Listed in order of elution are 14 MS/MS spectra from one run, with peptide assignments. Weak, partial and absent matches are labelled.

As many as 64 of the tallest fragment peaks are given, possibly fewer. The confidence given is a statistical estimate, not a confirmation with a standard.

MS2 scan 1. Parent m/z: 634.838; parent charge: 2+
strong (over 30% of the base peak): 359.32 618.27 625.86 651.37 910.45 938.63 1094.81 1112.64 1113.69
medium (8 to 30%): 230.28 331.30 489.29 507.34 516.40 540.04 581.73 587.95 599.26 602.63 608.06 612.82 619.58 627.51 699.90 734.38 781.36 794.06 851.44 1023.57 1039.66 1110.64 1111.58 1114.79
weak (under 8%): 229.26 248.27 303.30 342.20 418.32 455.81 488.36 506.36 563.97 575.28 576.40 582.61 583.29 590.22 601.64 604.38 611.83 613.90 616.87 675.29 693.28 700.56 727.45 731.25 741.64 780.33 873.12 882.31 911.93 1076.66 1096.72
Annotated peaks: y2-NH3 (229.26), a1 (303.30), b1 (331.30), y3-NH3 (342.20), y3 (359.32), b2 (418.32), y4 (488.36), b3 (489.29), b4 (618.27), precursor-H2O++ (625.86), y5 (651.37), y6 (780.33), b5 (781.36), y7 (851.44), b6 (910.45), y8 (938.63), b7 (1023.57), b8-H2O (1076.66), b8 (1094.81)
Sequence: (tmt)-TSAEYEIAR (very strong)
Bond coverage: 8 of 8
From protein: Actin 2 (PAPYR_5869, A0ABQ8UGT6)
Taxon: Paratrimastix pyriformis

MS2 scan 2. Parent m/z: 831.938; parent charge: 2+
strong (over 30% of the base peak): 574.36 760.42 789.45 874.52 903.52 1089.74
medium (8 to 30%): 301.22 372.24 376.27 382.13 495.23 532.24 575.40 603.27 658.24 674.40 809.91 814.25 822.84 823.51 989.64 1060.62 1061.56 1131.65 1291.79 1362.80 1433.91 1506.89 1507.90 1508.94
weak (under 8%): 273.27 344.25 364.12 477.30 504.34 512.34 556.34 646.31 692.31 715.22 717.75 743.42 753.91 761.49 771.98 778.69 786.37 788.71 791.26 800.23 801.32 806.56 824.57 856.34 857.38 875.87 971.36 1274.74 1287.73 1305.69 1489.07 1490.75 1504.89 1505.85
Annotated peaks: a1 (273.27), b1 (301.22), a2 (344.25), b2 (372.24), y1 (376.27), y2 (477.30), y6++ (495.23), a3 (504.34), b3 (532.24), y3-H2O (556.34), y3 (574.36), b4 (603.27), b5 (674.40), y4-NH3 (743.42), y4 (760.42), b6 (789.45), precursor-H2O++ (822.84), y5-NH3 (857.38), y5 (874.52), b7 (903.52), y6 (989.64), y7 (1060.62), a8 (1061.56), b8 (1089.74), y8 (1131.65), y9-NH3 (1274.74), b10 (1287.73), y9 (1291.79), y10 (1362.80)
Sequence: (tmt)-AAC(cam)AAN(deam)NWPTK(tmt) (very strong)
Bond coverage: 10 of 10

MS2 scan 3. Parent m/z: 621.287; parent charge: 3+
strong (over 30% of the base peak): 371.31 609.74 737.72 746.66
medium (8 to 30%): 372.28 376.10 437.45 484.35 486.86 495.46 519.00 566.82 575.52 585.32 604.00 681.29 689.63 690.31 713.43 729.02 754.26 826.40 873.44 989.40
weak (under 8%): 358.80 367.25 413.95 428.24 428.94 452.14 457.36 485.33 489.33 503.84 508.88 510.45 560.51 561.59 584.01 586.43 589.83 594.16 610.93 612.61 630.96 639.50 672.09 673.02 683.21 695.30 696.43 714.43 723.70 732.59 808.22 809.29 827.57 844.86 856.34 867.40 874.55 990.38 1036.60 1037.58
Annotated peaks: a3 (367.25), y3 (371.31), y3 M+1 (372.28), y7++ (437.45), y4 (484.35), y4 M+1 (485.33), b7++ (495.46), y8++ (519.00), b8++ or y9-H2O++ (575.52), y5 (585.32), y5 M+1 (586.43), b10++ (689.63), b5 (695.30), y6 (713.43), y6 M+1 (714.43), b11-H2O++ or b11-NH3++ (737.72), b11++ (746.66), b6-NH3 (809.29), b6 (826.40), b6 M+1 (827.57), y13++ (867.40), y7 (873.44), y7 M+1 (874.55), b7 (989.40), y8 (1036.60)
Sequence: QHENWMYC(cam)QTLPVR (very strong)
Bond coverage: 8 of 13

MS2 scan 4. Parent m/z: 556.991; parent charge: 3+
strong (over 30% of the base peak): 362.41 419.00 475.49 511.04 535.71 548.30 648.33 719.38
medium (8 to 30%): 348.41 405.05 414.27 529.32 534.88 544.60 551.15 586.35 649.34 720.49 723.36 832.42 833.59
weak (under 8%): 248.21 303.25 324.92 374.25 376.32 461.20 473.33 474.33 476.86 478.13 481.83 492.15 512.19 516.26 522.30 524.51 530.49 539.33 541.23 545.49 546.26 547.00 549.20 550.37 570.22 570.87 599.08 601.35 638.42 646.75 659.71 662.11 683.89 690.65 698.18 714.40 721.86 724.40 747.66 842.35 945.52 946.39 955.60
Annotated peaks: b5++ (362.41), b2 (414.27), b6++ or y11+++ (419.00), y8++ (473.33), b7++ (475.49), b8++ (511.04), b3 (529.32), b3 M+1 (530.49), b4 (586.35), y5 (648.33), y5 M+1 (649.34), y6 (719.38), y6 M+1 (720.49), b5 (723.36), b5 M+1 (724.40), y7 (832.42), y8 (945.52)
Sequence: (tmt)-IADGHLLAPYVNR via the M+1 peak (strong)
Bond coverage: 7 of 12
From protein: Serine/threonine-protein kinase EDR1 (PAPYR_1364, A0ABQ8UST4)
Taxon: Paratrimastix pyriformis

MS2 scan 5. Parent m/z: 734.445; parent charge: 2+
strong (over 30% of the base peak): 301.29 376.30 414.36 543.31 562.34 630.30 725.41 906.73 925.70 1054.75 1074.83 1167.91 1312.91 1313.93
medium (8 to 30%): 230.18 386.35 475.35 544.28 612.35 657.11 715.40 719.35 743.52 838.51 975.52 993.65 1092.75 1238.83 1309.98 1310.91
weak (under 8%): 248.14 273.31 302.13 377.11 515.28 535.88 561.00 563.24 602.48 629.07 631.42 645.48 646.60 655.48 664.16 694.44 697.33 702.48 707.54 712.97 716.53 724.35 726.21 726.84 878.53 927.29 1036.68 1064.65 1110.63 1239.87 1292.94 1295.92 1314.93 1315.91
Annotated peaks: a1 (273.31), b1 (301.29), y1 (376.30), y1 M+1 (377.11), a2 (386.35), b2 (414.36), y2 (475.35), a3 (515.28), b3 (543.31), b3 M+1 (544.28), y3 (562.34), y3 M+1 (563.24), a4 (602.48), b4-H2O (612.35), b4 (630.30), b4 M+1 (631.42), y4-H2O (707.54), b5 (743.52), y5 (838.51), a6 (878.53), b6 (906.73), y6 (925.70), b7-H2O (975.52), b7 (993.65), y7-H2O (1036.68), y7 (1054.75), a8 (1064.65), b8 (1092.75), y8 (1167.91)
Sequence: (tmt)-AIQ(deam)SLYSVK(tmt) (very strong)
Bond coverage: 8 of 8
From protein: 60S ribosomal protein L25 (PAPYR_9730, A0ABQ8UET1)
Taxon: Paratrimastix pyriformis

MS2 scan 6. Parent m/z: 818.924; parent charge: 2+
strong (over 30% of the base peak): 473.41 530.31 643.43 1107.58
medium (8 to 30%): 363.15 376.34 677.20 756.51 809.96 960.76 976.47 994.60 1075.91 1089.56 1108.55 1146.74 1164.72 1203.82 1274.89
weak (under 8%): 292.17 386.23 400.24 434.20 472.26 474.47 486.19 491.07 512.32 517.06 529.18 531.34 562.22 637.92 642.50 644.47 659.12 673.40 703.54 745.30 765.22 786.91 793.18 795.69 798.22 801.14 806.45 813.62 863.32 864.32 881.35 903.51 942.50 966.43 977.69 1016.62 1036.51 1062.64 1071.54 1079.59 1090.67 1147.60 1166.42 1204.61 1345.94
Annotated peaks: b2 (292.17), b3 (363.15), y1 (376.34), b4 (434.20), y2 (473.41), y2 M+1 (474.47), b5 (491.07), y3-H2O (512.32), y3 (530.31), y3 M+1 (531.34), b6 (562.22), y11++ (637.92), y4 (643.43), y4 M+1 (644.47), b7-H2O (659.12), y12++ (673.40), b7 (677.20), y5 (756.51), y6-H2O (795.69), b8-H2O (806.45), precursor-H2O++ (809.96), y6 (813.62), b9-H2O (863.32), b9-H2O M+1 (864.32), b9 (881.35), y7 (960.76), a10 (966.43), b10-H2O (976.47), b10 (994.60), y8 (1075.91), a11 (1079.59), b11-H2O (1089.56), b11-H2O M+1 (1090.67), b11 (1107.58), b11 M+1 (1108.55), y9 (1146.74), y9 M+1 (1147.60), b12 (1164.72), y10 (1203.82), y11 (1274.89), y12 (1345.94)
Sequence: C(cam)MAAGADFGLLGPK(tmt) (very strong)
Bond coverage: 12 of 13
From protein: Cobalamin synthesis protein P47K (PAPYR_6463, A0ABQ8UME8)
Taxon: Paratrimastix pyriformis

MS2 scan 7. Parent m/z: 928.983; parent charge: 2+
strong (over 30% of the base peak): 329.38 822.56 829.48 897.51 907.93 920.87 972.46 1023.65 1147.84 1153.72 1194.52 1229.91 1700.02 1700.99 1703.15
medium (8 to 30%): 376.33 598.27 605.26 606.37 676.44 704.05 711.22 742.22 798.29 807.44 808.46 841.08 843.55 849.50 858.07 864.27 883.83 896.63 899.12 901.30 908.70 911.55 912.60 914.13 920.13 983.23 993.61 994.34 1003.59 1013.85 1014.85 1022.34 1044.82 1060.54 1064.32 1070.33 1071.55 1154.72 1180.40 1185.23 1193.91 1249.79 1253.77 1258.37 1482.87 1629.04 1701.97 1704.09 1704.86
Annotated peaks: y1 (376.33), b4 (605.26), a5 (676.44), y5 (807.44), b6 (864.27), precursor-H2O++ (920.13), precursor-NH3++ (920.87), y6 (993.61), y7 (1153.72), y7 M+1 (1154.72)
Sequence: (tmt)-GFGNVC(cam)WGTC(cam)LK(tmt) (weak)

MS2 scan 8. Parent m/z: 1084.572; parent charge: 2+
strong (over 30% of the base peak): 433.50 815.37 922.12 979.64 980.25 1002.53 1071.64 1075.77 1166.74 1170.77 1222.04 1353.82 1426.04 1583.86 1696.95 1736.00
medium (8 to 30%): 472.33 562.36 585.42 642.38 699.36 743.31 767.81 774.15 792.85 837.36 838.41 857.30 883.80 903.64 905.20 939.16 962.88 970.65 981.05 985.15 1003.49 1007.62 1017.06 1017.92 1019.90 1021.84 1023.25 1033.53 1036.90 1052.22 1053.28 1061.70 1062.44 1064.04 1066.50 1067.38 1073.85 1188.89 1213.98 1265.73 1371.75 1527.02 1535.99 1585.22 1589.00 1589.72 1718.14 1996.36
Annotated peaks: y2 (433.50), b2 (472.33), y3 (562.36), b3 (585.42), b4 (642.38), b5 (743.31), b6 (903.64), y15++ (905.20), y7 (979.64), b7 (1002.53), b7 M+1 (1003.49), a8 or y8-NH3 (1061.70), b8-H2O (1071.64), b9-H2O (1170.77), b9 (1188.89)
Sequence: (tmt)-EILGTC(cam)VSVGC(cam)TVEGK(tmt) via the M+1 peak (strong)
Bond coverage: 10 of 15
From protein: 60S ribosomal protein L12-A (PAPYR_9600, A0ABQ8UAS1)
Taxon: Paratrimastix pyriformis

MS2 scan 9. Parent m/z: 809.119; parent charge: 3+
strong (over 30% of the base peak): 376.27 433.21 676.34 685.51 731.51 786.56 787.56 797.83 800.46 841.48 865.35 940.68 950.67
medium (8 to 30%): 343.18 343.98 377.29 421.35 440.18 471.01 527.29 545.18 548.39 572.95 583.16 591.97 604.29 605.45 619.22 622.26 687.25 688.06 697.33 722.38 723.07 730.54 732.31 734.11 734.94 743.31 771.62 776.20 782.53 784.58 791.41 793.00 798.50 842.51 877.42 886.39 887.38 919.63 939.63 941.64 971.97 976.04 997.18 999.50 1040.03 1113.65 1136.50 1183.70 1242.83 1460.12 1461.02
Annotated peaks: y4++ (343.18), y1 (376.27), y6++ (421.35), y2 (433.21), y7++ (471.01), y3 (548.39), b9++ (622.26), y4 (685.51), b4 (687.25), b12++ (743.31), y5 (784.58), b5 (786.56), b5 M+1 (787.56), b13++ (793.00), y6 (841.48), y6 M+1 (842.51), y16++ (919.63), b16++ (939.63), y7 (940.68), y7 M+1 (941.64), y17++ (976.04), b17++ (997.18), y10 (1183.70), b9 (1242.83)
Sequence: (tmt)-NMIVVPEMVGSVVGVHN(deam)GK(tmt) (very strong)
Bond coverage: 12 of 18
From protein: 40S ribosomal protein S15-3 (PAPYR_5395, A0ABQ8UHZ8)
Taxon: Paratrimastix pyriformis

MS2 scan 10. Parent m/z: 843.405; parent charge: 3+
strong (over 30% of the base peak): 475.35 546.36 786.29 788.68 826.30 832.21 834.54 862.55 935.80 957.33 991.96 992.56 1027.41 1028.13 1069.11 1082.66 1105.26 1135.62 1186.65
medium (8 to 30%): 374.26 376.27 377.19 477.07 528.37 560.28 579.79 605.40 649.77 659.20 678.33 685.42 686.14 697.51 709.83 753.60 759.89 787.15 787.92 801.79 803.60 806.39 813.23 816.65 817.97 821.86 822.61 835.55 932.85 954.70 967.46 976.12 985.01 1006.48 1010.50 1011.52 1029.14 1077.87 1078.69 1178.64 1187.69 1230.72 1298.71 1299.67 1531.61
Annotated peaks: y3 (374.26), y4 (475.35), y5-H2O (528.37), y5 (546.36), b10++ (678.33), y12++ (697.51), b11++ (759.89), b12++ (788.68), y7 (806.39), b14++ (935.80), y17-H2O++ (967.46), b15++ (991.96), b7 (1006.48), y9 (1010.50), b16++ (1027.41), b17-H2O++ (1069.11), b8 (1135.62), y11 (1230.72), b9 (1298.71), b9 M+1 (1299.67)
Sequence: (tmt)-SLFEDNAEYGYGM(ox)FLATAQR (very strong)
Bond coverage: 11 of 19

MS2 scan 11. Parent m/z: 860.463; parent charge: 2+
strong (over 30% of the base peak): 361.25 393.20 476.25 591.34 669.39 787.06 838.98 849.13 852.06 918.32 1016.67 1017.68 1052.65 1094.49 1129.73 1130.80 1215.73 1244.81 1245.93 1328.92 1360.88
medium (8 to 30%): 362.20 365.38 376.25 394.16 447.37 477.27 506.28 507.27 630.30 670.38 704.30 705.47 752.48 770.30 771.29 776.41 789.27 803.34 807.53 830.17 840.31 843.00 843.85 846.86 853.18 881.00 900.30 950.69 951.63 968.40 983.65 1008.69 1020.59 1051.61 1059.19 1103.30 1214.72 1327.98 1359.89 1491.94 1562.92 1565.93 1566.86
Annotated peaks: y3 (361.25), y3 M+1 (362.20), a1 (365.38), b1 (393.20), b1 M+1 (394.16), y4 (476.25), y4 M+1 (477.27), b2 (506.28), y5 (591.34), b3 (669.39), y6 (704.30), y6 M+1 (705.47), b4-H2O (752.48), b4 (770.30), b4 M+1 (771.29), y7 (803.34), b6 (1016.67), y9 (1051.61), b7 (1129.73), y10 (1214.72), b8 (1244.81)
Sequence: (tmt)-YLYTFVLN(deam)DVSR (very strong)
Bond coverage: 9 of 11
From protein: Large subunit ribosomal protein L38e (PAPYR_7711, A0ABQ8UC90)
Taxon: Paratrimastix pyriformis

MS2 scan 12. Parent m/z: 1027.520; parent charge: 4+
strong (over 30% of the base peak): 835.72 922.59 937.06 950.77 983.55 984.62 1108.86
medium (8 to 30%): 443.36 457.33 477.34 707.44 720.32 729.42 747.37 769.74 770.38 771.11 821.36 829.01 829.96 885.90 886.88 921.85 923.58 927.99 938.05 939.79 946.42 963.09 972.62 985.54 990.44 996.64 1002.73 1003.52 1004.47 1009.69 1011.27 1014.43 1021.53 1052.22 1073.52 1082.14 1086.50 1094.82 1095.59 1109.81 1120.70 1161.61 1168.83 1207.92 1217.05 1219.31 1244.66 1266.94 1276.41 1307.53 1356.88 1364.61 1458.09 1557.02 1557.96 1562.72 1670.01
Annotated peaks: b3 (443.36), y2 (477.34), y4 (707.44), y12++ (747.37), y5 (821.36), y13++ (829.01), b14++ (835.72), y6 (922.59), y6 M+1 (923.58), y15++ (937.06), y16++ (972.62), b8 (983.55), b8 M+1 (984.62), y7 (1021.53), b19++ (1082.14), b20-H2O++ (1108.86), y8 (1120.70), y20++ (1168.83), y9 (1207.92), y21++ (1219.31), b23++ (1307.53), b11 (1356.88), b24++ (1364.61), b13 (1557.02), b13 M+1 (1557.96), y27++ (1562.72), b14 (1670.01)
Sequence: (tmt)-AAAPENSLPLYTVLTM(ox)SGTASEYNN(deam)GSVVTNTETK(tmt) via the M+1 peak (weak); alternatively (tmt)-AAAPENSLPLYTVLTM(ox)SGTASEYN(deam)NGSVVTNTETK(tmt) via the M+1 peak (very weak)
From protein: NADH-dependent butanol dehydrogenase A (PAPYR_276, A0ABQ8UVA6)
Taxon: Paratrimastix pyriformis

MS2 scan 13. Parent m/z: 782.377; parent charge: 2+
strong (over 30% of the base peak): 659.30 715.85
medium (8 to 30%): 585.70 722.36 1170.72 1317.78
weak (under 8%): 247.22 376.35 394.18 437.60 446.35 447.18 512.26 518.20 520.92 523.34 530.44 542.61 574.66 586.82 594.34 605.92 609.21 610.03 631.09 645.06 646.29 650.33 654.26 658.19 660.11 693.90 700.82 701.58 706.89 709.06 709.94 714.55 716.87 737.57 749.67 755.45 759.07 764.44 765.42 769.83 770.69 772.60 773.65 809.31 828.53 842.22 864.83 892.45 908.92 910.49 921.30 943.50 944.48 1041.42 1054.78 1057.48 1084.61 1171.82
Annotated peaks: y2 (247.22), y3-H2O (376.35), y3 (394.18), y4 (523.34), b4 (722.36), b5 (809.31), y7 (842.22), b6 (910.49), b7 (1041.42), b8 (1170.72), b8 M+1 (1171.82), b9 (1317.78)
Sequence: (tmt)-SEYLSTMEFLD (very strong)
Bond coverage: 6 of 10
From protein: Isocitrate dehydrogenase [NADP] (PAPYR_1538, A0ABQ8USP9)
Taxon: Paratrimastix pyriformis

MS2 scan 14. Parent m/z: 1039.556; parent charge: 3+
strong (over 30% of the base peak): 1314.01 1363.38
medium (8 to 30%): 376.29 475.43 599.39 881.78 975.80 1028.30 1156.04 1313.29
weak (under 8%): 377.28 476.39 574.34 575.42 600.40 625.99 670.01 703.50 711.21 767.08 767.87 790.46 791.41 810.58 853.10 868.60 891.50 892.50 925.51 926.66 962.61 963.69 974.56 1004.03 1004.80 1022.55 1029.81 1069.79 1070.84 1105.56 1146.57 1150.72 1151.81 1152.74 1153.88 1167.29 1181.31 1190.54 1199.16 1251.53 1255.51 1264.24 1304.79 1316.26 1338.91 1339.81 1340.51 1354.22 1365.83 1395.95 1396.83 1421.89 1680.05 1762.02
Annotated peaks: y1 (376.29), y1 M+1 (377.28), y2 (475.43), y2 M+1 (476.39), y3 (574.34), y3 M+1 (575.42), b4 (599.39), b4 M+1 (600.40), y4 (703.50), y5 (790.46), y5 M+1 (791.41), y6 (891.50), y6 M+1 (892.50), b8 (925.51), b8 M+1 (926.66), y7 (962.61), y7 M+1 (963.69), b17++ (975.80), b10 (1152.74), b10 M+1 (1153.88)
Sequence: (tmt)-AQGLPATGINWGPWGDVGM(ox)ATSEVVK(tmt) via the M+1 peak (moderate)

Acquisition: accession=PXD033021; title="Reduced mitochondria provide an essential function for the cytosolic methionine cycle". The sample comes from Paratrimastix pyriformis. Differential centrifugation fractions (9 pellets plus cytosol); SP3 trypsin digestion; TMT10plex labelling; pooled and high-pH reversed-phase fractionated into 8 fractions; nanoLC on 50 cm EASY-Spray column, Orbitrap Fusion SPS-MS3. Recorded for this sample: material: cells; tmt channels: differential centrifugation subcellular fractions (LOPIT). Cleavage enzyme: trypsin. The measurements used Orbitrap Fusion as the mass spectrometer and CID for fragmentation. Fragments were measured at unit resolution, so match them within 0.5 m/z.